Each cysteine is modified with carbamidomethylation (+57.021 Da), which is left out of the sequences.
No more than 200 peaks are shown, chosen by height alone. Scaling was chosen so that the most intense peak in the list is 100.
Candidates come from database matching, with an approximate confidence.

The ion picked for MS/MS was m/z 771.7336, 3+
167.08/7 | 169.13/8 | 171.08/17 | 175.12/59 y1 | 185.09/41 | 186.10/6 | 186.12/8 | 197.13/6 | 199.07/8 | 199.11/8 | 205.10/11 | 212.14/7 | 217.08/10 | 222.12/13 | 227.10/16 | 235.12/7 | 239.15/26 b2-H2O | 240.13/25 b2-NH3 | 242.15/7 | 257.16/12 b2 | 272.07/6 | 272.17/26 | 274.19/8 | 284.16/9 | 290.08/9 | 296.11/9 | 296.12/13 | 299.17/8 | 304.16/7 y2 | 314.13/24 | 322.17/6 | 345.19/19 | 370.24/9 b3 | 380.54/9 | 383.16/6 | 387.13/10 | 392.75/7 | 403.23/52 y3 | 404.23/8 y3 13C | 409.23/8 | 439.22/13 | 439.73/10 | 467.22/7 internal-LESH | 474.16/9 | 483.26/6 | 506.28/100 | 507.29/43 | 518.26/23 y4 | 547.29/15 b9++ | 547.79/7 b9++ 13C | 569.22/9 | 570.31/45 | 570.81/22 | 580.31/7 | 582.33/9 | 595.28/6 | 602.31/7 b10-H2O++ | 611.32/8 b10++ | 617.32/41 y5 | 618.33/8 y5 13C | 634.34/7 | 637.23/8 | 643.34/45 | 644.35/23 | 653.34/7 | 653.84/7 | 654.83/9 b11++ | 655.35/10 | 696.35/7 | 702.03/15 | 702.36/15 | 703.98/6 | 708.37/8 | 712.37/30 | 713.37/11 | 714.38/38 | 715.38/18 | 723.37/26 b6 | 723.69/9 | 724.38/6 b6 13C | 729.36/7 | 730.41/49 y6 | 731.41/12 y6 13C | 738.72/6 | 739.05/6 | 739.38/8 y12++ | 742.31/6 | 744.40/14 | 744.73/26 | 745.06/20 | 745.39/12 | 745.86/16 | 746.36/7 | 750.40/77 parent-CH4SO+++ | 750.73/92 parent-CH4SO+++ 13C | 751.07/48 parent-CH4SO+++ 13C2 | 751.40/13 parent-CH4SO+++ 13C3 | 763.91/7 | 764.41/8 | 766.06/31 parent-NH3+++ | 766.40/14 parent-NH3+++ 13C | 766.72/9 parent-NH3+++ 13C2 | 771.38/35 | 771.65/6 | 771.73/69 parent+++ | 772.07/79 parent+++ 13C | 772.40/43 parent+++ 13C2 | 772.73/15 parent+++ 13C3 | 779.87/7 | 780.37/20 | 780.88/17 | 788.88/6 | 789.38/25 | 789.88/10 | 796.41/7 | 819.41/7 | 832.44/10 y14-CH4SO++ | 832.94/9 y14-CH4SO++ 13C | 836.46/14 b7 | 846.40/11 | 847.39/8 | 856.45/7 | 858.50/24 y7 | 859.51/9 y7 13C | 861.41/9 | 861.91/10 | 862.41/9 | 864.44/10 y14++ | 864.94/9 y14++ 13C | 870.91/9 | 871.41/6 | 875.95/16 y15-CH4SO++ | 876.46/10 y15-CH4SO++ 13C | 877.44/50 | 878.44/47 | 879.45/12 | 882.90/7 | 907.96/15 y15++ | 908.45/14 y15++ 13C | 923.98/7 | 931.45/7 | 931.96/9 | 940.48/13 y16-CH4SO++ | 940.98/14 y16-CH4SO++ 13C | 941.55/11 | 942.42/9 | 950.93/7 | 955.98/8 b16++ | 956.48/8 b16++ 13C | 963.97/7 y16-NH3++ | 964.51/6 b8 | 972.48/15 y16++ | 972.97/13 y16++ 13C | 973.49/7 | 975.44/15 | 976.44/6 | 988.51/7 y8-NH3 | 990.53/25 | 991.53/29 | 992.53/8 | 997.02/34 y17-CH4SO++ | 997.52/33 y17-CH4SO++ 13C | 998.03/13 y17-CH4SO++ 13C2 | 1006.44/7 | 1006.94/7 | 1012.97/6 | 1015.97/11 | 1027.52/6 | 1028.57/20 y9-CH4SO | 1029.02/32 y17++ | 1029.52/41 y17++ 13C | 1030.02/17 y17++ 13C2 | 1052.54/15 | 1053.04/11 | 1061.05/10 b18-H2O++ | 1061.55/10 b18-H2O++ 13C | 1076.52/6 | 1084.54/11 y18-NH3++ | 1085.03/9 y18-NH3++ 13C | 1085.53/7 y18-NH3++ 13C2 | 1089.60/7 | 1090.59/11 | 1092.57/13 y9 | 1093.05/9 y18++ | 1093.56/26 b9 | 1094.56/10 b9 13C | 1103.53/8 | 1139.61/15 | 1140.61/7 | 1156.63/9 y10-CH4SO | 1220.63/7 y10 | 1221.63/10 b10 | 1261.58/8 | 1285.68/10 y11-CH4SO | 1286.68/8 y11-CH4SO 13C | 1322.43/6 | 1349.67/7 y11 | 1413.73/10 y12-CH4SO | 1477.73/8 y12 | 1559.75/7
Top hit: KQLESHLQEQSM(+15.99)KLVDVER (prob. 99%)
Molecular formula: C97H165N29O34S
Theoretical neutral mass: 2312.1794 Da
Precursor error: -0.2 ppm
Explained intensity: 48%
Cleavages seen: 18 of 18
Source protein: Non-muscle myosin II heavy chain (Q8SWQ7)
Order taken from the database: none

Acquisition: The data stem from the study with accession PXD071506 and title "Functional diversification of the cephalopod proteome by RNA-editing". Organisms in this study: Homo sapiens and Doryteuthis pealeii. Cleaved with trypsin. MS instrument: Orbitrap Exploris 480 | fragmentation: HCD.